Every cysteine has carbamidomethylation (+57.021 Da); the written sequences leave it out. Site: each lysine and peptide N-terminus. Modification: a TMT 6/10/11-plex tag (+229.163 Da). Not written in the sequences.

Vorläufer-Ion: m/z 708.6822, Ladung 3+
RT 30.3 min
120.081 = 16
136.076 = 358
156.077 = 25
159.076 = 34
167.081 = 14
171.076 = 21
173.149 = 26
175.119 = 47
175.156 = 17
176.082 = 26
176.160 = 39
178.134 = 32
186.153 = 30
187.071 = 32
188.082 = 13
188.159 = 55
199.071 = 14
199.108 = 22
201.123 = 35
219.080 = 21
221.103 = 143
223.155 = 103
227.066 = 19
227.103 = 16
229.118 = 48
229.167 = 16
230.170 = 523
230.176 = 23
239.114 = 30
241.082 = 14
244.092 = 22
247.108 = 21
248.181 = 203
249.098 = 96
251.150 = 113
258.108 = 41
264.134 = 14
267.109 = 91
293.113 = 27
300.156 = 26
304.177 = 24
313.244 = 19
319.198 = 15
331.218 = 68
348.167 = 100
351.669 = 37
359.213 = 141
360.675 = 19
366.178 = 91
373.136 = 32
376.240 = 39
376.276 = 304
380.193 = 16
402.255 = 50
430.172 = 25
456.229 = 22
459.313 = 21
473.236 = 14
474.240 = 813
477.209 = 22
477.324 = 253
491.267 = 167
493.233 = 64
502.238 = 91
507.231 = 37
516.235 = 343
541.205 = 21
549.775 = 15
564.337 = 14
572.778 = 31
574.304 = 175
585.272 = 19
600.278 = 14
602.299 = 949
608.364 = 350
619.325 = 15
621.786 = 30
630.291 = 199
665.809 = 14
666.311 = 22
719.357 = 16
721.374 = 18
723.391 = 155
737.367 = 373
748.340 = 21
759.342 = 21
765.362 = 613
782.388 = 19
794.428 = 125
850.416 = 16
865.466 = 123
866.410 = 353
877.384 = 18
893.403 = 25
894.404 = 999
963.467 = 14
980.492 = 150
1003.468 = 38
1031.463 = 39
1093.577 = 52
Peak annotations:
136.076	immonium Y
159.076	DA-CO internal
187.071	DA internal
201.123	LD-CO internal
223.155	HL-CO internal
229.118	LD internal
230.170	cleaved tag
239.114	EH-CO internal
244.092	DQ internal
249.098	EH-H2O internal
251.150	HL internal
258.108	DAA internal
267.109	EH internal
293.113	YE internal
300.156	LDA internal
331.218	a(1)
359.213	b(1)
366.178	HLD internal
373.136	DAAD internal
376.276	y(1)
380.193	EHL internal
430.172	YEH internal
456.229	b(2)-H2O
459.313	y(2)-H2O
474.240	b(2)
477.324	y(2)
507.231	b(6)-H2O^2+
516.235	b(6)^2+
572.778	b(7)^2+
574.304	a(3)
585.272	b(3)-NH3
602.299	b(3)
608.364	y(3)
630.291	b(8)^2+
665.809	b(9)^2+
666.311	b(9)^2+ iso1
723.391	y(4)
737.367	a(4)
748.340	b(4)-NH3
765.362	b(4)
794.428	y(5)
865.466	y(6)
866.410	a(5)
877.384	b(5)-NH3
894.404	b(5)
963.467	y(7)-NH3
980.492	y(7)
1003.468	a(6)
1031.463	b(6)
1093.577	y(8)
Best hit: EDQYEHLDAADMTK (confidence 0.99)
Formula: C85[13C]8H144N20[15N]2O32S; Monoisotopic mass: 2123.0247 Da; Matched intensity: 83%; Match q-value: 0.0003; Organism: Rattus norvegicus; Measured neutral mass: 2123.025 Da

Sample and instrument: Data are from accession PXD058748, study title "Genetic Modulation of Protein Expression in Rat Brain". The biological source of the sample is Rattus norvegicus. Sample conditions: material: whole brain. Peptides were generated by digestion with trypsin. The measurements used Orbitrap Fusion as the mass spectrometer and HCD for fragmentation.